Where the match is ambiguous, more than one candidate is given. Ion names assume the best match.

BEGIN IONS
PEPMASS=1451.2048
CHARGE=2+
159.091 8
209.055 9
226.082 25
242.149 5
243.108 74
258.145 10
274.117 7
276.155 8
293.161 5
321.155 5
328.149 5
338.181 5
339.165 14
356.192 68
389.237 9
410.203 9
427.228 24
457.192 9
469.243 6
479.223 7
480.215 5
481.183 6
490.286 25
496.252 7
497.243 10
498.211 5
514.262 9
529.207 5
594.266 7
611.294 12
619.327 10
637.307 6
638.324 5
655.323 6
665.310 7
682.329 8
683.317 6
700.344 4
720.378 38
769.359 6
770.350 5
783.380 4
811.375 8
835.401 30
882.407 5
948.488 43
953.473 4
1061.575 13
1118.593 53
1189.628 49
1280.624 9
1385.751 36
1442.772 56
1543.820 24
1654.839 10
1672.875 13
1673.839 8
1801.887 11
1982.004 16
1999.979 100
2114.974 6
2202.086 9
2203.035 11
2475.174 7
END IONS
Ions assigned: 159.091: immonium W, 226.082: b(2)-NH3, 242.149: int. QL, 243.108: b(2), 258.145: y(2)-H2O, 274.117: int. SW, 276.155: y(2), 328.149: int. PTE, 338.181: b(3)-H2O, 339.165: b(3)-NH3, 356.192: b(3), 389.237: y(3), 410.203: b(4)-NH3, 427.228: b(4), 457.192: int. PTEE, 490.286: y(4), 496.252: b(5)-H2O, 514.262: b(5), 619.327: y(5), 682.329: b(6)-H2O, 683.317: b(6)-NH3, 700.344: b(6), 720.378: y(6), 769.359: b(7)-H2O, 770.350: b(7)-NH3, 835.401: y(7), 948.488: y(8), 1061.575: y(9), 1118.593: y(10), 1189.628: y(11), 1385.751: y(13), 1442.772: y(14), 1543.820: y(15), 1654.839: y(16)-H2O, 1672.875: y(16), 1801.887: y(17), 1982.004: y(19)-H2O, 2475.174: y(23)
Peptide: NQLASWSDPTEETGPVAGILDTETLEK
Estimated confidence: 99%
Formula: C125H197N31O48
Monoisotopic mass: 2900.3927 Da
Precursor mass error: +0.8 ppm
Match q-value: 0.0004
Observed mass: 2900.395 Da

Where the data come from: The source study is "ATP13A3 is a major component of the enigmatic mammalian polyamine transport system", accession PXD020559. organism=Cricetulus griseus. Sample details: strain: CHO cells; material: cells; extract: membrane fraction. The protease here was trypsin. The instrument used was Q Exactive HF. The software merged each recognised isotope cluster into one peak at charge 1.